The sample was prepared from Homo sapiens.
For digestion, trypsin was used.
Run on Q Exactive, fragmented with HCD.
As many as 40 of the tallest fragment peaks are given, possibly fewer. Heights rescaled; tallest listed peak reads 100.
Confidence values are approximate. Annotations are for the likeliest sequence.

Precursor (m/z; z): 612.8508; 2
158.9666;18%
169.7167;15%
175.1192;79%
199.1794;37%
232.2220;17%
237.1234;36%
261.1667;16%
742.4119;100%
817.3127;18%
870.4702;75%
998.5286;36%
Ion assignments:
| m/z | ion |
|---|---|
| 175.1192 | y1 +R |
| 742.4119 | y6 |
| 870.4702 | y8 +GA |
| 998.5286 | y9 +Q |
| 199.1794 | a2 |
Putative IDs:
1. ILQGAPEILDR [90%]
Mods: none
Molecular formula: C54H93N15O17
Mass error: -0.3 ppm
From protein: Exopolyphosphatase PRUNE1 (PRUNE1, Q86TP1)
Residues: 156-166
Precursor neutral mass: 1223.687 Da
Order taken from the database: G4-A5, P6-D10